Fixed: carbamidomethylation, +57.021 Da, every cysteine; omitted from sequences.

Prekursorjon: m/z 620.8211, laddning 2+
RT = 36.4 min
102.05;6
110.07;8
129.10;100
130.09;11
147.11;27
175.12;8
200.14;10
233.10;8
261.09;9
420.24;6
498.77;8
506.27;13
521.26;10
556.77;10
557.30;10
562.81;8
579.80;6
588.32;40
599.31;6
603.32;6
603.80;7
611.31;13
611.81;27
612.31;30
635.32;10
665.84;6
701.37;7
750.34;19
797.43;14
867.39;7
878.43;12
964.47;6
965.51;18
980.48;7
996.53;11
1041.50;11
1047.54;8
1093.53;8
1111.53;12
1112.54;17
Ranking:
- KAYKDEPSFR | firm
PTMs: none; Precursor mass error: +2.3 ppm; Backbone bonds with an ion: 7 of 9; Observed mass: 1239.628 Da
Identified fragments: 175.12 = y1, 506.27 = y4, 635.32 = y5, 750.34 = y6, 878.43 = y7, 1041.50 = y8, 521.26 = y8^2, 1112.54 = y9, 556.77 = y9^2, 200.14 = b2, 588.32 = b5-H2O, 611.81 = p-H2O^2, 612.31 = p-NH3^2, 102.05 = immonium E

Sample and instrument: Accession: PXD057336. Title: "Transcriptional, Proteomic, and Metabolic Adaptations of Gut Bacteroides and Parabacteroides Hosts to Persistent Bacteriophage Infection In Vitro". The sample was digested using trypsin. Fragmentation was carried out by HCD, with Orbitrap Exploris 480 as the instrument.